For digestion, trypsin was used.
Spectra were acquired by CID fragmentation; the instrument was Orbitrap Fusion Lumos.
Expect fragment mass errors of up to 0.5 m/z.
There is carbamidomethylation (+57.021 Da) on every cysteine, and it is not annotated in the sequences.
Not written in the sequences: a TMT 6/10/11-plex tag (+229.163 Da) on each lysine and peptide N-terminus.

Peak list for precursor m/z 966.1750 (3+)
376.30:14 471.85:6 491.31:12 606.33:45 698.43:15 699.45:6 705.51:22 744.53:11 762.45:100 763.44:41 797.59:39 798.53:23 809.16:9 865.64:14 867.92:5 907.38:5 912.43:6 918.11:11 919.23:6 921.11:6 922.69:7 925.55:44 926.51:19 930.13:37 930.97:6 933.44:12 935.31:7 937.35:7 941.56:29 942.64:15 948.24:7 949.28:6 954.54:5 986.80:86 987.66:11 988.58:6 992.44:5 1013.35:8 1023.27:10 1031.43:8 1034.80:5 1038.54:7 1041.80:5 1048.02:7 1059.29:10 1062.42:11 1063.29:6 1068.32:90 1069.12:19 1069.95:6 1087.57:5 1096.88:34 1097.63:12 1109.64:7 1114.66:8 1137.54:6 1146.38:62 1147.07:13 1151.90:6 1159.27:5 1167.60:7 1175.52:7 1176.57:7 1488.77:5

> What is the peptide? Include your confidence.
LELLVGSPASCMELELYGVDDK
ID confidence: 0.99

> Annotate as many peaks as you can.
376.30 (y1); 491.31 (y2); 606.33 (y3); 762.45 (y5); 925.55 (y6); 1038.54 (y7); 1167.60 (y8); 698.43 (b4); 797.59 (b5); 941.56 (b7); 1109.64 (b9); 744.53 (b12^2); 809.16 (b13^2); 865.64 (b14^2); 986.80 (b16^2); 1068.32 (b17^2); 1096.88 (b18^2); 1146.38 (b19^2); 1059.29 (b17-H2O^2); 1087.57 (b18-H2O^2); 705.51 (y4 or y10^2); 930.13 (y14^2 or b15^2); 699.45 (b4 M+1); 763.44 (y5 M+1); 798.53 (b5 M+1); 926.51 (y6 M+1); 942.64 (b7 M+1)